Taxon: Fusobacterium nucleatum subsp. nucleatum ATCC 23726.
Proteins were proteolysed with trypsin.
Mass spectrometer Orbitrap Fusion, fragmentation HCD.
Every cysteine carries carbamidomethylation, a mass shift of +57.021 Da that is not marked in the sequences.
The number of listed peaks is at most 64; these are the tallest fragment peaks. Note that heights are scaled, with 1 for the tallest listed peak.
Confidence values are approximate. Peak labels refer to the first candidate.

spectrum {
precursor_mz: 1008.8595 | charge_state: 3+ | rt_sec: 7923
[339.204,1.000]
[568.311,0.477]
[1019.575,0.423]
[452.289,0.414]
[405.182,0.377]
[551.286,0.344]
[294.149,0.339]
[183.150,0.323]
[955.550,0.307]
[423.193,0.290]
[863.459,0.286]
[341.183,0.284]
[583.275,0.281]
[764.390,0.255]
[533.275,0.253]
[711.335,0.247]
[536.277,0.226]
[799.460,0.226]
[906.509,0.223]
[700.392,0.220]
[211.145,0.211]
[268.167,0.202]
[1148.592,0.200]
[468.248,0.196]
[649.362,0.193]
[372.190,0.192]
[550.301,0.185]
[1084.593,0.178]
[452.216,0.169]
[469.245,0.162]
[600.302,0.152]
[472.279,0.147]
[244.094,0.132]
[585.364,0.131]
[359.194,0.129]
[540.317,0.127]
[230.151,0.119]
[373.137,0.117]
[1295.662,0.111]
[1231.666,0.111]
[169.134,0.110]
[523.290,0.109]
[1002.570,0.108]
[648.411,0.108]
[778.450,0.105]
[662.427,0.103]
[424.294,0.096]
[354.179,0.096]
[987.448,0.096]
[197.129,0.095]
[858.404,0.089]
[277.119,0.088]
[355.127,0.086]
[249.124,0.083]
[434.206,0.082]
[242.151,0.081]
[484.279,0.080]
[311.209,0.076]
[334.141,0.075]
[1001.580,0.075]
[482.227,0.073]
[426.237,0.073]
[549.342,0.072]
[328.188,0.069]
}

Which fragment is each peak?
internal-PIQ 339.204
b(6) 568.311
internal-PIQI 452.289
y(3)-H2O 405.182
b(6)-NH3 551.286
y(2) 294.149
internal-PI-CO 183.150
y(9)-CH4SO 955.550
y(3) 423.193
y(7) 863.459
internal-PIGAED 583.275
y(6) 764.390
y(4) 536.277
y(7)-CH4SO 799.460
b(9) 906.509
y(6)-CH4SO 700.392
internal-PI 211.145
internal-PIG 268.167
y(10) 1148.592
internal-PIGAE 468.248
y(5) 649.362
b(4) 372.190
b(6)-H2O 550.301
y(10)-CH4SO 1084.593
b(5)-NH3 452.216
b(5) 469.245
y(4)-CH4SO 472.279
internal-DQ 244.094
y(5)-CH4SO 585.364
y(3)-CH4SO 359.194
a(6) 540.317
a(3) 230.151
internal-EDQ 373.137
y(11) 1295.662
y(11)-CH4SO 1231.666
internal-PV-CO 169.134
b(10)-NH3 1002.570
internal-PVPIQI 648.411
b(8) 778.450
internal-PIQIPI 662.427
b(4)-H2O 354.179
internal-PV 197.129
y(2)-NH3 277.119
internal-EDQ-H2O 355.127
internal-IQ 242.151
internal-FEG 334.141
b(10)-H2O 1001.580
internal-PIQIP 549.342
internal-VDL 328.188

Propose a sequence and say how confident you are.
  LGSNPVPIQIPIGAEDQFEGVVDLIEM[Oxidation]K (confident, 99%)

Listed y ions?
y2, y3, y4, y5, y6, y7, y10 and y11.

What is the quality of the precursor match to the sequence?
The m/z should be 1008.8581 in theory, so the error is +1.4 ppm.